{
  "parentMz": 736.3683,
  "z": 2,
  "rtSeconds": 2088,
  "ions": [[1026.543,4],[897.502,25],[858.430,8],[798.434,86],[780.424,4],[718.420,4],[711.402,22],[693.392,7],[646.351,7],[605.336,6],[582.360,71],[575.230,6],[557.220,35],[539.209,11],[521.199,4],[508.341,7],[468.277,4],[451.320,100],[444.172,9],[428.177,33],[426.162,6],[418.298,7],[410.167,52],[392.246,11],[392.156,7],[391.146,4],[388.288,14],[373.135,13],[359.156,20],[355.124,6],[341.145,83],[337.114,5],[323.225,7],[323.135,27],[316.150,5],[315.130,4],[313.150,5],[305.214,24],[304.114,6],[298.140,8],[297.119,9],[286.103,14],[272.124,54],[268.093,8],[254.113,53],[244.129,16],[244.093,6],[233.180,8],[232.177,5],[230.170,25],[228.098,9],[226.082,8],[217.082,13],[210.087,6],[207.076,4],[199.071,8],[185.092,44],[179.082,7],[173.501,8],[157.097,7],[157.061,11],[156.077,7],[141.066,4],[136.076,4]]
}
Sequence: [Acetyl]-AASSSEVSEMK[TMTpro] (confidence 99%)
Chemical formula: C54[13C]7H103N13[15N]2O24S
Calculated monoisotopic mass: 1470.7197 Da
Share of listed intensity explained: 68%
Cleavages seen: 9 of 10
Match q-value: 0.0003
Protein match: Proline-rich transmembrane protein 2 (Prrt2, D3ZFB6)
Position in protein: 2-12
Species: Rattus norvegicus
Explained peaks: 157.097 (a2), 185.092 (b2), 199.071 (int(SE-H2O)), 217.082 (int(SE)), 244.129 (a3), 254.113 (b3-H2O), 272.124 (b3), 286.103 (int(SSE-H2O)), 298.140 (int(SEV-H2O)), 304.114 (int(SSE)), 305.214 (whole tag), 316.150 (int(SEV)), 341.145 (b4-H2O), 359.156 (b4), 391.146 (int(SSSE)), 428.177 (b5-H2O), 451.320 (y1), 557.220 (b6-H2O), 575.230 (b6), 582.360 (y2), 693.392 (y3-H2O), 711.402 (y3), 780.424 (y4-H2O), 798.434 (y4), 897.502 (y5), 1026.543 (y6)

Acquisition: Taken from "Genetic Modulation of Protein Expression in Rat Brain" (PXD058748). Organism(s): Rattus norvegicus. Recorded for this sample: material: whole brain. Protein cleavage by trypsin. The spectra come from Orbitrap Fusion, and fragmentation was by HCD.